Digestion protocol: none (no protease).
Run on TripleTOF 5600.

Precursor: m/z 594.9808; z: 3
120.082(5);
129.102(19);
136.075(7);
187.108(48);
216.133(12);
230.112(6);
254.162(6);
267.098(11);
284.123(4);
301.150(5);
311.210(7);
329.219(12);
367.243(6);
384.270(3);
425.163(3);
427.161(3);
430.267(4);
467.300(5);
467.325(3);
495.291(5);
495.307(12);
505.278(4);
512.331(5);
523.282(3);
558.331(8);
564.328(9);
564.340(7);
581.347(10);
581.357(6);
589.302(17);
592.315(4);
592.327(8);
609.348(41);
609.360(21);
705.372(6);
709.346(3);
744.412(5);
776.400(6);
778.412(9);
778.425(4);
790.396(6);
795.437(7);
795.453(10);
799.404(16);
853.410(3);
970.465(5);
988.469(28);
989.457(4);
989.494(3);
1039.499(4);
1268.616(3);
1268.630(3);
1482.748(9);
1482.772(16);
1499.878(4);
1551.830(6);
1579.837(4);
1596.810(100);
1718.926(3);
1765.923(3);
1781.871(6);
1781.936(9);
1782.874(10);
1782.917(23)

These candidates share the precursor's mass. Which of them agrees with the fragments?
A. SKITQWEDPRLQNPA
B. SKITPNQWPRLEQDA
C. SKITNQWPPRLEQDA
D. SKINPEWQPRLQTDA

Candidate A, SKITQWEDPRLQNPA. Ion matches (b and y): 12 for A, 3 for B, 3 for C and 2 for D.

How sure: confident
Ion assignments: 187.108 y2+ | 216.133 b2+ | 230.112 TQ internal | 254.162 PR internal | 284.123 y3-NH3+ | 301.150 y3+ | 311.210 b3-H2O+ | 329.219 b3+ | 367.243 PRL internal | 430.267 b4+ | 495.307 PRLQ internal | 558.331 b5+ | 589.302 p-NH3+++ | 609.348 PRLQN internal | 744.412 b6+ | 778.425 y7-NH3+ | 790.396 b13-NH3++ | 795.453 y7+ | 970.465 b8-H2O+ | 988.469 b8+ | 989.457 b8+ isotope | 1039.499 y9+ | 1482.772 b12+ | 1596.810 b13+ | 1782.917 p+